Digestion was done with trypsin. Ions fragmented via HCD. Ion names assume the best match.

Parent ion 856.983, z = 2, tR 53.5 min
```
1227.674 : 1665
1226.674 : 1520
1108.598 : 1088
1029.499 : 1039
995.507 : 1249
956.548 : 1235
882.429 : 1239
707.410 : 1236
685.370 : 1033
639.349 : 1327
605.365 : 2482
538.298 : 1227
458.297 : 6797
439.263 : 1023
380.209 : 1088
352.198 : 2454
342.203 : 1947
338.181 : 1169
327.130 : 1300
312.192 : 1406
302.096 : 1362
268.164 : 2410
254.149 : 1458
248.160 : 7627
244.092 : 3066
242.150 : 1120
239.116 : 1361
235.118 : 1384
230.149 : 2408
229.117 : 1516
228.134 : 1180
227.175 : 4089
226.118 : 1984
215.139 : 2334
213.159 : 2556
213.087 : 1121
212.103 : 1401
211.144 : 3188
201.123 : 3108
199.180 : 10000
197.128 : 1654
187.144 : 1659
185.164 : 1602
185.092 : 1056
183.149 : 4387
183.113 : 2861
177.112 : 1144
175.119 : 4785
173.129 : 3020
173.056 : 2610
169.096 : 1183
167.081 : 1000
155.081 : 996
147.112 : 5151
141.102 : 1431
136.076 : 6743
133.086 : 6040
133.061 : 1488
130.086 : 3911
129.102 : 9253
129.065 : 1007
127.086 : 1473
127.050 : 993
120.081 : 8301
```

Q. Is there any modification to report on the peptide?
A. No modifications to list.

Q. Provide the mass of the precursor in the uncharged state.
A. From (m/z − 1.00728) × 2 we get 1711.951 Da.

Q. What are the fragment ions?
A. 147.112: y1+; 248.160: y2+; 458.297: y4+; 605.365: y5+; 956.548: y8+; 227.175: b2+; 342.203: b3+; 995.507: b9+; 1108.598: b10+; 129.102: y1-H2O+; 130.086: y1-NH3+; 230.149: y2-H2O+; 1226.674: y11-NH3+; 199.180: a2+; 312.192: int PIT; 338.181: int VTH; 352.198: int THL; 120.081: imm F; 1227.674: y11-NH3+ 13C

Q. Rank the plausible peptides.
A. LLDQTSVTHLFPITK (confidence 99%)

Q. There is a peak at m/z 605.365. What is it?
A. m/z: 605.365 | Ion: y5+ | Description: the last 5 residues (FPITK), charge 1+

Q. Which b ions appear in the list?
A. b2, b3, b9 and b10.